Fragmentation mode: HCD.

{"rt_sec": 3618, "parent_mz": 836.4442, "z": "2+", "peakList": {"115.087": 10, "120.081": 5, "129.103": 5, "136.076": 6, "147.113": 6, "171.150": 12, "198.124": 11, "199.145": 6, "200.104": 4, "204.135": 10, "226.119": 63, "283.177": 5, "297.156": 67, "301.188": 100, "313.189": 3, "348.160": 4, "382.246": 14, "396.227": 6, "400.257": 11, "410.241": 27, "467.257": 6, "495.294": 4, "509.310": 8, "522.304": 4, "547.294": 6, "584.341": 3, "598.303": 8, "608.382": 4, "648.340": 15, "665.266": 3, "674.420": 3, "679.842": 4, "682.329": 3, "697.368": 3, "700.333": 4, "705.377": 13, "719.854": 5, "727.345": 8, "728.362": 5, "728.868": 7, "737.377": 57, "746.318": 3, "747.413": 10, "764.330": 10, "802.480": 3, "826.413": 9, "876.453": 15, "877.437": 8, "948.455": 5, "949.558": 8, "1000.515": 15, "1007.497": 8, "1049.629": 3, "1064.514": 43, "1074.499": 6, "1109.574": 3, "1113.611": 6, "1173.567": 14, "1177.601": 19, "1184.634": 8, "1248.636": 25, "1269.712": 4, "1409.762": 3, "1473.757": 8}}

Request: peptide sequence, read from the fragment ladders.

The precursor m/z of 836.4442 at charge 2+ translates to a neutral mass of 1670.874 Da.

y series | from C-terminus | start H2O + H+ (19.018):
y1 147.113: +128.095 = K
y2 204.135: +57.022 = G
y3 301.188: +97.053 = P
y4 400.257: +99.069 = V
y5 547.294: +147.037 = M(+15.99)
y6 648.340: +101.046 = T
y7 747.413: +99.073 = V
y8 876.453: +129.040 = E
y9 1007.497: +131.044 = M
y10 1064.514: +57.017 = G
y11 1177.601: +113.087 = L/I
y12 1248.636: +71.035 = A
y14 1473.757: +225.121 = a gap (could be P + Q, in either order)
Interval from the last y ion to the full peptide (MH+): 198.12 = a mass that would fit V + V

From a start of one proton (1.007), the b ions read from the N-terminal end:
b2 199.145: +198.138 = a mass that would fit V + V
b(n) 495.294: +296.149 = an unread stretch
b(n) 608.382: +113.088 = L/I

From these steps alone: {198.138}{225.121}ALGMEVTM(ox)VPGK. L is written for L/I.

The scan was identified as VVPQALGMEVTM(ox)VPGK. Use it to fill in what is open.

Gap 198.138 -> VV (198.137)
Gap 225.121 -> PQ (225.111)
Peptide mass: 1670.874 Da (calculated).

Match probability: 99%
Matched peaks:
129.103 → y1-H2O
147.113 → y1
171.150 → a2
198.124 → internal PQ-CO
199.145 → b2
200.104 → internal QA
204.135 → y2
226.119 → internal PQ
283.177 → y3-H2O
297.156 → internal PQA
301.188 → y3
313.189 → internal QAL
348.160 → internal VTM(ox)
382.246 → y4-H2O
396.227 → internal VPQA
400.257 → y4
410.241 → internal PQAL
495.294 → b5
547.294 → y5
584.341 → y6-CH4SO
598.303 → internal PQALGM
608.382 → b6
648.340 → y6
679.842 → y13-H2O++
705.377 → y14-CH4SO++
728.868 → y14-NH3++
737.377 → y14++
747.413 → y7
876.453 → y8
1000.515 → y10-CH4SO
1007.497 → y9
1064.514 → y10
1177.601 → y11
1184.634 → y12-CH4SO
1248.636 → y12
1473.757 → y14